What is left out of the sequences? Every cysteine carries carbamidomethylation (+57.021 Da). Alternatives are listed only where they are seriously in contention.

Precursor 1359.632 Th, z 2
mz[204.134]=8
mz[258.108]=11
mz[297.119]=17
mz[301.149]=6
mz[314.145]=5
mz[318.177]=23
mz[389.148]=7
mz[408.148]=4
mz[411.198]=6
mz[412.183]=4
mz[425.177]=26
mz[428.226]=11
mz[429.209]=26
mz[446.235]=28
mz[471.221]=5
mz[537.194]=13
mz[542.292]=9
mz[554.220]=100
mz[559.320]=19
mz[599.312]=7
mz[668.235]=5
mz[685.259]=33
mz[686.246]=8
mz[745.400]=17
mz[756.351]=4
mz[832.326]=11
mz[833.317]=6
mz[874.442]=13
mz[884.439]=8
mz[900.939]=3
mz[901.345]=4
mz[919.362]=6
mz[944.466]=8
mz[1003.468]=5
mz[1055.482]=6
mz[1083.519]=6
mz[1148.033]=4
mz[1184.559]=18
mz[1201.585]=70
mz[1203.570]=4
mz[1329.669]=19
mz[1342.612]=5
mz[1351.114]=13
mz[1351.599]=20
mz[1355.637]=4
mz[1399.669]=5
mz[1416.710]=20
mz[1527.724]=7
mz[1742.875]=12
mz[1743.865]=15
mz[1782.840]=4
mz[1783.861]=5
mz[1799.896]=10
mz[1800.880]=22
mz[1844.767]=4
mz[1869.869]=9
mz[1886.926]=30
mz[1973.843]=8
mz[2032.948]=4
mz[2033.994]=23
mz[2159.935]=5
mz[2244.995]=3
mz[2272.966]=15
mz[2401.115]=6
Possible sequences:
#1 (pyro)-QGQQEMFSGPTQSKPTEEWIQNGK	99%
Formula: C117H176N32O41S; Bonds covered: 16 of 23; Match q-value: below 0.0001; Species: Sordaria macrospora; Measured neutral mass: 2717.249 Da; Stretches of unproven order: Q1-Q3, P10-Q12, P15-E17, G23-K24
Assignments:
y2 +GK 204.134
y3 +N 318.177
y4 +Q 446.235
y5 +I 559.320
y6 +W 745.400
y7 +E 874.442
y10 +PTE 1201.585
y11 +K 1329.669
y12 +S 1416.710
y15 +PTQ 1742.875
y16 +G 1799.896
y17 +S 1886.926
y18 +F 2033.994
b3 +(pyro)-QGQ 297.119
b4 +Q 425.177
b5 +E 554.220
b6 +M 685.259
b7 +F 832.326
b8 +S 919.362
b18 1973.843
b19 +W 2159.935
y3-NH3 301.149
y4-H2O 428.226
y4-NH3 429.209
y5-NH3 542.292
y10-NH3 1184.559
y12-NH3 1399.669
b4-NH3 408.148
b5-NH3 537.194
b6-NH3 668.235
b8-H2O 901.345
prec-NH3++ 1351.114
QE internal 258.108
GQQ internal 314.145
QEM internal 389.148
PTEEWI internal 756.351
y15 iso1 1743.865

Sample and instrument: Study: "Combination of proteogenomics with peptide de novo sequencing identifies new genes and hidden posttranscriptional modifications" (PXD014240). The analysed material came from Sordaria macrospora. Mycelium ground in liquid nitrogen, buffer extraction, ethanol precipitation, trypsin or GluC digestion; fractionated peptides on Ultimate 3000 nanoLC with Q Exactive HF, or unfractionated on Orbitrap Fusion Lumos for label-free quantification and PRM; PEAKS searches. The sample: strain: R19027 (wild type); genotype: wild type; genome: PRJNA391581; material: mycelium; time: 7 days; medium: BMM liquid medium; method: trypsin digestion, pH 8. Protein cleavage by trypsin.